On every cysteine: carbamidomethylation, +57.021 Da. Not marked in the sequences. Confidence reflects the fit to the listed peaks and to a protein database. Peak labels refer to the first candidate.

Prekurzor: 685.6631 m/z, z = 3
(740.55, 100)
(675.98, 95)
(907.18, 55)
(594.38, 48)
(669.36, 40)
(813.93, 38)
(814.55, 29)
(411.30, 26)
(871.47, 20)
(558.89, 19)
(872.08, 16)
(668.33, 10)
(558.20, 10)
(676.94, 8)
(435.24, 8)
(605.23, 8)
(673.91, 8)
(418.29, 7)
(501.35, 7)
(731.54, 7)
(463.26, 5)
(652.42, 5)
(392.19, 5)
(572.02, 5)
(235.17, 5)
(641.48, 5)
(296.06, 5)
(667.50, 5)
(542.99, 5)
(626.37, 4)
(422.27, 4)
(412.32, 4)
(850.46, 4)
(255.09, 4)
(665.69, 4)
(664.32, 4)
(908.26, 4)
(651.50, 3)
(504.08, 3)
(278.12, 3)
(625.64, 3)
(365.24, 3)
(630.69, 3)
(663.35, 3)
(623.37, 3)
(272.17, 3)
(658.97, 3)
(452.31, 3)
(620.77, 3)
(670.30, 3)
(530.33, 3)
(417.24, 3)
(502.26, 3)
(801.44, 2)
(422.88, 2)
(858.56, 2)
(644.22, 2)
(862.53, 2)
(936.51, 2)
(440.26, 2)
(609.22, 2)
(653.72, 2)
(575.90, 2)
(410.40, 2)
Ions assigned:
- 411.30: b4-H2O
- 412.32: b4-H2O isotope
- 501.35: y10++
- 558.20: b5-H2O
- 558.89: y11++
- 594.38: y12++
- 605.23: y17+++
- 675.98: y13++
- 740.55: y14++
- 813.93: y15++
- 871.47: y16++
- 907.18: y17++
Putative peptide: EIADFEYADGTPASISGRR 0.99
Modifications: none
Elemental formula: C88H135N25O32
Calculated monoisotopic mass: 2053.9705 Da
Protein: Uncharacterized protein (Tb11.02.2250, Q385V2)

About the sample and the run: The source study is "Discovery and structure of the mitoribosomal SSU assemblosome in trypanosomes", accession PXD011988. The sample analysed here came from Trypanosoma brucei brucei TREU927. Recorded for this sample: strain: TREU927; material: affinity-purified mitoribosomal small subunit assembly intermediate. The sample was digested using trypsin. Instrument: LTQ Orbitrap Elite. Expect fragment mass errors of up to 0.5 m/z.